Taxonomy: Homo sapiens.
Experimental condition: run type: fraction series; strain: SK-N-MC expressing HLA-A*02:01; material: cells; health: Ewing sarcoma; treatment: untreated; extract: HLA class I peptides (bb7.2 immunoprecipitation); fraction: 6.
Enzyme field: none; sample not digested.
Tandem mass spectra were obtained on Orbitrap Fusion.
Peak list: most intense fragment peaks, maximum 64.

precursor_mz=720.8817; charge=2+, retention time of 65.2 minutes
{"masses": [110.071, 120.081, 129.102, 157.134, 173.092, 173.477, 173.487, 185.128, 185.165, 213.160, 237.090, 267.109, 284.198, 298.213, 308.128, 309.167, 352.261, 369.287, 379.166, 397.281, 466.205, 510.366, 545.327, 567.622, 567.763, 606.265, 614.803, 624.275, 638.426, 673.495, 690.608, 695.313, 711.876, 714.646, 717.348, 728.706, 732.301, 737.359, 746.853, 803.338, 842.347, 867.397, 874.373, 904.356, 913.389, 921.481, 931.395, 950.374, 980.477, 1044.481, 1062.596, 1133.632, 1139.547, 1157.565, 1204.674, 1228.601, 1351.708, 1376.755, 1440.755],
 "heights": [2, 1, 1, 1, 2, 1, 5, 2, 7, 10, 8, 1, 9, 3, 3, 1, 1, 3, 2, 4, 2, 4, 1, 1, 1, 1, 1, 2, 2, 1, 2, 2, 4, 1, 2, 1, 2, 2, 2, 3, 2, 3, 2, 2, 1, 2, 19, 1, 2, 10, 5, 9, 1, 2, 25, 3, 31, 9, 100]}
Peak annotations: 110.071 immonium H | 157.134 internal-LA-CO | 173.092 y2-CH4SO | 185.128 internal-LA | 185.165 a2 | 213.160 b2 | 237.090 y2 | 267.109 internal-HE | 284.198 b3 | 298.213 internal-LAL | 308.128 y3 | 369.287 a4 | 379.166 y4 | 397.281 b4 | 510.366 b5 | 614.803 y13++ | 638.426 b7 | 711.876 precursor-H2O++ | 732.301 y7 | 803.338 y8 | 867.397 y10-CH4SO | 874.373 y9 | 913.389 y10-H2O | 931.395 y10 | 980.477 y11-CH4SO | 1044.481 y11 | 1062.596 b11 | 1133.632 b12 | 1139.547 y12-H2O | 1157.565 y12 | 1204.674 b13 | 1228.601 y13 | 1351.708 b14 | 1440.755 precursor
Putative IDs:
#1 VLALLGAAHESAAM(+15.99)A, probability 99%
Formula: C62H105N17O20S | Monoisotopic mass: 1439.7443 Da | Precursor error: +3.2 ppm | Explained intensity: 85% | Cleavages seen: 11 of 14 | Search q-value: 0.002 | Protein match: Porimin (TMEM123, Q8N131)